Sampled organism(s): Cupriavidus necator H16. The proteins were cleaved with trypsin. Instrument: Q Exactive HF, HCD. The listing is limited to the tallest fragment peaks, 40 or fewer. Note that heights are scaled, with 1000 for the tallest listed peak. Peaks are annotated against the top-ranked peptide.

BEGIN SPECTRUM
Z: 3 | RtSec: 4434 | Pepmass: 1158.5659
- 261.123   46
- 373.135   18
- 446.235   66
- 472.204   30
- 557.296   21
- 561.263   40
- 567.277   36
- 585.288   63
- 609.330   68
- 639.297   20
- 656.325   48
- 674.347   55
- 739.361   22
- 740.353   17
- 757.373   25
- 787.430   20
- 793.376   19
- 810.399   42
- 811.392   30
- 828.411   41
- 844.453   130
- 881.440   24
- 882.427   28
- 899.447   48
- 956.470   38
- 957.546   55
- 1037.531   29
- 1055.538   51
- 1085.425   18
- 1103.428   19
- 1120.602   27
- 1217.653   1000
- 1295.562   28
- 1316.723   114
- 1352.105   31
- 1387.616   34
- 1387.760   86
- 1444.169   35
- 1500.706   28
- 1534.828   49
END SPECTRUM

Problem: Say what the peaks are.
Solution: y4 446.235, y5 +D 561.263, y6 +I 674.347, y7 +I 787.430, y8 +G 844.453, y9 +L 957.546, y10 +Y 1120.602, y11 +P 1217.653, y11++ 609.330, y12 +V 1316.723, y13 +A 1387.760, y14 +F 1534.828, b4 472.204, b5 +L 585.288, b6 +A 656.325, b7 +T 757.373, b8 +A 828.411, b9 +A 899.447, b10 +G 956.470, b11 +V 1055.538, b5-H2O 567.277, b6-NH3 639.297, b7-H2O 739.361, b7-NH3 740.353, b8-H2O 810.399, b8-NH3 811.392, b9-H2O 881.440, b9-NH3 882.427, b11-H2O 1037.531, a5 557.296, int PY 261.123

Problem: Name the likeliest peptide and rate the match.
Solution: EVENLATAAGVTFDADM[Oxidation]STFAVPYLGIIDAAER, probability 99%